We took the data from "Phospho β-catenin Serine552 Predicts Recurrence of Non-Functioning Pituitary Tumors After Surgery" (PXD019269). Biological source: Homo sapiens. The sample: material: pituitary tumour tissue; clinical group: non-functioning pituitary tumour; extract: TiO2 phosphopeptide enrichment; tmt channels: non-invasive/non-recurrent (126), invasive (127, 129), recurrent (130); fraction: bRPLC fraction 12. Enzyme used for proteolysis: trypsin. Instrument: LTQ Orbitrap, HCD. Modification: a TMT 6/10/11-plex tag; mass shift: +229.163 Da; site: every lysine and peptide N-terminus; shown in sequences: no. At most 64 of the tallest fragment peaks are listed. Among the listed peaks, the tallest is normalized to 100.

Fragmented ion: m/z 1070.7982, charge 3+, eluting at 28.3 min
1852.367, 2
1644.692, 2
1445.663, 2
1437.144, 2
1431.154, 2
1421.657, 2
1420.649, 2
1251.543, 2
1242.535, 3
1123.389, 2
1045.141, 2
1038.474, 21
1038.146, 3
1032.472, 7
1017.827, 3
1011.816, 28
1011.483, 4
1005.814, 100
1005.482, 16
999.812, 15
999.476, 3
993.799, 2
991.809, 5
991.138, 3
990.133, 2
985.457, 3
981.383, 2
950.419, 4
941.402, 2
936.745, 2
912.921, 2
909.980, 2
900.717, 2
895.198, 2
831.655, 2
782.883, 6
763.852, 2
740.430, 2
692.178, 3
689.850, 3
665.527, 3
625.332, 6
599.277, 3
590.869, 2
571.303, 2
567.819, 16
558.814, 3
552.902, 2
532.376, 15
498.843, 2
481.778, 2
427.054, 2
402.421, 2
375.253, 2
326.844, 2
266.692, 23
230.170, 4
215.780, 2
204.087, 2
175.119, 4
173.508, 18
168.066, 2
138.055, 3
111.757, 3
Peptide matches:
* GQPRS(+79.97)QEES(+79.97)EEGEEDATSEVDKR [0.75]
* GQPRSQEES(+79.97)EEGEEDAT(+79.97)SEVDKR [0.05]
The fragments leave the site open.
Peaks accounted for, taking the likeliest candidate: 175.119 = y(1) | 230.170 = intact tag | 266.692 = y(2) 2+ | 481.778 = y(6) 2+ | 532.376 = y(2) | 558.814 = y(8)-H2O 2+ | 567.819 = y(8) 2+ | 625.332 = y(9) 2+ | 689.850 = y(10) 2+ | 782.883 = y(12) 2+ | 981.383 = b(14) 2+ | 1038.146 = parent-H3PO4 3+